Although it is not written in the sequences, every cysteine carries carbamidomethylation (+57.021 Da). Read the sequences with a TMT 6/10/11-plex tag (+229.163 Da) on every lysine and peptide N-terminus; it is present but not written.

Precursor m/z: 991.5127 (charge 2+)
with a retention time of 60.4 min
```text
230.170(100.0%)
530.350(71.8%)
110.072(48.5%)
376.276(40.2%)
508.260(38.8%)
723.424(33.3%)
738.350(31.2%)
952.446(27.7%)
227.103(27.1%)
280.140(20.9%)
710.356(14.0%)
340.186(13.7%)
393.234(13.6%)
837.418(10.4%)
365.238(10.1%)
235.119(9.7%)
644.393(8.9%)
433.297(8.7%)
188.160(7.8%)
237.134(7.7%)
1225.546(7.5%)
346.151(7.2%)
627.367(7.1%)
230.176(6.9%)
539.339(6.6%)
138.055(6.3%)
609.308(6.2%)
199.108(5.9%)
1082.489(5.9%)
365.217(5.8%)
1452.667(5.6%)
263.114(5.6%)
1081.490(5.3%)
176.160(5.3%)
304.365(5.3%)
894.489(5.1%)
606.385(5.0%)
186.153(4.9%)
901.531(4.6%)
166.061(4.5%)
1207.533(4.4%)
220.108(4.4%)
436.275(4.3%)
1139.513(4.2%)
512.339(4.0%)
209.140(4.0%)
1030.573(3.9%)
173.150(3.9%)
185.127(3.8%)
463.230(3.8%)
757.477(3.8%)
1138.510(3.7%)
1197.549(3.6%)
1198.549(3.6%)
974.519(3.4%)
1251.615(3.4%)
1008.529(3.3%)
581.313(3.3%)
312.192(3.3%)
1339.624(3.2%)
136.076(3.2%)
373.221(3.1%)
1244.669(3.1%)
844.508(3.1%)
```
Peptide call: YDTEVDEGSLNPGK, 99%
Mods: only the fixed ones
Chemical formula: C80[13C]8H138N18[15N]2O31
Theoretical neutral mass: 1981.0046 Da
Precursor mass error: +3.2 ppm
Matched intensity: 62%
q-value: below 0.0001
Fragment assignments:
376.28: y1
433.30: y2
530.35: y3
644.39: y4
757.48: y5
844.51: y6
901.53: y7
1030.57: y8
1244.67: y10
393.23: b1
508.26: b2
609.31: b3
738.35: b4
837.42: b5
952.45: b6
1081.49: b7
1138.51: b8
1225.55: b9
1452.67: b11
512.34: y3-H2O
627.37: y4-NH3
1207.53: b9-H2O
365.24: a1
581.31: a3
710.36: a4
1197.55: a9
136.08: imm(Y)
230.17: tag ion
1082.49: b7 M+1
1139.51: b8 M+1
1198.55: a9 M+1

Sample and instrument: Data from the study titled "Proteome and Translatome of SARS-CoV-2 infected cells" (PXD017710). The sample analysed here came from Homo sapiens. Recorded for this sample: run type: fraction series; material: cells; fraction: 2. Digestion was done with trypsin. Fragmentation was carried out by HCD, with Q Exactive HF as the instrument.